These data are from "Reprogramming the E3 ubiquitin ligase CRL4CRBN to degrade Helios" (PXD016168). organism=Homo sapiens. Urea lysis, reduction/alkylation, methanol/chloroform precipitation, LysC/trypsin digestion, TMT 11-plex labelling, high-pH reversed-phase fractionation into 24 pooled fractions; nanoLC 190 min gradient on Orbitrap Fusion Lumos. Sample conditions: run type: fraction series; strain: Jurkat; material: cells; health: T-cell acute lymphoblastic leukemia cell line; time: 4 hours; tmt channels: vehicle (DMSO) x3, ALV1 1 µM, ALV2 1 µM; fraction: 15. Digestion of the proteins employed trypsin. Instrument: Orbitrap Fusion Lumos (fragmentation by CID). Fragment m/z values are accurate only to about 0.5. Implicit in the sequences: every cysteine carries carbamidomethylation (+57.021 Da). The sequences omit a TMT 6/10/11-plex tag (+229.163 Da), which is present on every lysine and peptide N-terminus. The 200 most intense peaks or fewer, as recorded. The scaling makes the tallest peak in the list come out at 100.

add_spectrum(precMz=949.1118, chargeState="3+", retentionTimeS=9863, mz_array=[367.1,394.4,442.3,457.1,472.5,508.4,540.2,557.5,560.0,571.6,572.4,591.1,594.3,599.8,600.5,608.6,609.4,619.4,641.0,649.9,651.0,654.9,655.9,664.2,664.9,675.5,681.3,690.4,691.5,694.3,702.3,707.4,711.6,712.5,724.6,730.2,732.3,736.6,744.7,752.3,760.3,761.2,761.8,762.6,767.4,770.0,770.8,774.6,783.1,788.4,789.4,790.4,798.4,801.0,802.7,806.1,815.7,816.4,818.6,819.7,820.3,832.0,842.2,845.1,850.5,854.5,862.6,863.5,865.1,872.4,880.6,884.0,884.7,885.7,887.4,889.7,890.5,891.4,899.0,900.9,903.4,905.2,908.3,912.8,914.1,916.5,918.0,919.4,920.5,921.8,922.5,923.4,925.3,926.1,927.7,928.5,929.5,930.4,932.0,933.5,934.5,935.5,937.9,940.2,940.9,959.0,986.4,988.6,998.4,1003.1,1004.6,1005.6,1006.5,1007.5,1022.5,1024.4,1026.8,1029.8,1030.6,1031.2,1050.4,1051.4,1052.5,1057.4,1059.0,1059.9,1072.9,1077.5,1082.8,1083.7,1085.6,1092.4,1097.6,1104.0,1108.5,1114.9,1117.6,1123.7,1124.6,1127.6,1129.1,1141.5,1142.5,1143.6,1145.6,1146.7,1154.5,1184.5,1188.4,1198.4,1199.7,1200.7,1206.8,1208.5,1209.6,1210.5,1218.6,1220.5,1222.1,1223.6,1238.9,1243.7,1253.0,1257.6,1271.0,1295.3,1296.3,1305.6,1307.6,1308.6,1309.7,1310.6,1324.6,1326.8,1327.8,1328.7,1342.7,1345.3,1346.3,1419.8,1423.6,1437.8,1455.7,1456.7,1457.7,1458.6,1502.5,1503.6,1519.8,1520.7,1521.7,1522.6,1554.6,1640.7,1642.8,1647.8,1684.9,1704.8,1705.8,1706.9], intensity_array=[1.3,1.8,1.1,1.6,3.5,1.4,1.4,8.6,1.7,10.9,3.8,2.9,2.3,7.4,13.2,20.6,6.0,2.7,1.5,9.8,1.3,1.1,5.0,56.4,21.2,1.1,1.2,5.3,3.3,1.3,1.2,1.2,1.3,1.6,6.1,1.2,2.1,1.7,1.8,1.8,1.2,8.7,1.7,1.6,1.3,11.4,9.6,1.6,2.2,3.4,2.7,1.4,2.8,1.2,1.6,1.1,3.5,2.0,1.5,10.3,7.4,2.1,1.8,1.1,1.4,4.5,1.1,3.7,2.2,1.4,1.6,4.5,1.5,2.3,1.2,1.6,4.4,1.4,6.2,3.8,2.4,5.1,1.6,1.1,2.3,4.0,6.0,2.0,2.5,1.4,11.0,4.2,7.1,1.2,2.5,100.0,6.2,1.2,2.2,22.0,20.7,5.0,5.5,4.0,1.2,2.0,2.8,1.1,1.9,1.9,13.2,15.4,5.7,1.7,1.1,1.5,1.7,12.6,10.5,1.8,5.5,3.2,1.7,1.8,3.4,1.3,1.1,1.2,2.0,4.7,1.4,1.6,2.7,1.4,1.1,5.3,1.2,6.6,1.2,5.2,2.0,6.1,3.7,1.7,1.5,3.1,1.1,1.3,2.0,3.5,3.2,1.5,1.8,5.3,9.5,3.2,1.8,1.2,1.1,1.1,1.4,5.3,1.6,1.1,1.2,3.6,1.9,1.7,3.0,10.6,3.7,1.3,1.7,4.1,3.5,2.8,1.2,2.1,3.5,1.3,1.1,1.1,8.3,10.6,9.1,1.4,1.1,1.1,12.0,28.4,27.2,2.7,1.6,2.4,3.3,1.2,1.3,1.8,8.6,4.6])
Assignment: LEFAQDAHGQPDVSAFDFTSM[+15.9949]MR (confidence 50%); else LEFAQDAHGQPDVSAFDFTSMM[+15.9949]R (confidence 45%)
Species: Homo sapiens
Peak assignments, taking the likeliest candidate: b_2 = 472.5, b_8^2 = 571.6, b_3 = 619.4, b_10^2 = 664.2, b_4 = 690.4, b_12^2 = 770.0, y_6 = 788.4, b_13^2 = 819.7, y_7 = 903.4, b_6-NH3 = 916.5, b_6 = 933.5, b_7 = 1004.6, y_18-H2O^2 = 1005.6, b_17^2 = 1029.8, y_8 = 1050.4, y_8 isotope = 1051.4, b_8-H2O = 1123.7, b_8-H2O isotope = 1124.6, y_10 = 1208.5, y_11 = 1307.6, b_10-H2O = 1308.6, b_10 = 1326.8, b_10 isotope = 1327.8, y_13 = 1519.8, b_12-H2O = 1520.7, b_12-H2O isotope = 1521.7